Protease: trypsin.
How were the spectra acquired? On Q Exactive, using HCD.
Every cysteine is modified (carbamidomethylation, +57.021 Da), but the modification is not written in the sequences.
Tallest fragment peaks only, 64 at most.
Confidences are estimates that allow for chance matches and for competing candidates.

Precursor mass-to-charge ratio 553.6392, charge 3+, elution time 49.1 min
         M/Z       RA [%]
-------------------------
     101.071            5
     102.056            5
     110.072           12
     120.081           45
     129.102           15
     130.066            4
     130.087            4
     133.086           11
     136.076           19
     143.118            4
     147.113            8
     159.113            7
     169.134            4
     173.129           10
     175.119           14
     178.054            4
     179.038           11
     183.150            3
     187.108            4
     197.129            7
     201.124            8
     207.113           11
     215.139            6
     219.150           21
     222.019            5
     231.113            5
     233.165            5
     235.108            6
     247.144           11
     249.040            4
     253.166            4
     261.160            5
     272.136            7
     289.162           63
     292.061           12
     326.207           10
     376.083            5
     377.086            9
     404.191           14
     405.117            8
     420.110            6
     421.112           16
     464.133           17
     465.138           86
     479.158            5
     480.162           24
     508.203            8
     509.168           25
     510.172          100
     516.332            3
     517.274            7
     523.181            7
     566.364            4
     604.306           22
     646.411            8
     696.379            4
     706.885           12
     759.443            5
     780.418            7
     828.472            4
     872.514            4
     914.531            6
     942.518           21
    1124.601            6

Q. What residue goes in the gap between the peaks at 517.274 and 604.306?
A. Here the gap is 87.032, a match for serine (S) with its residue mass of 87.032.

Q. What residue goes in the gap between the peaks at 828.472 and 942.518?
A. Difference 114.046, in line with asparagine (N) (residue mass 114.043).

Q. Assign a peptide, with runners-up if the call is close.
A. VFLRPGTGNISIN(deam)NR (0.99)

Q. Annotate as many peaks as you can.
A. 175.12 y1+; 289.16 y2+; 404.19 y3+; 517.27 y4+; 604.31 y5+; 706.89 y13++; 780.42 y14++; 247.14 b2+; 516.33 b4+; 828.47 b8+; 942.52 b9+; 272.14 y2-NH3+; 219.15 a2+; 120.08 immonium F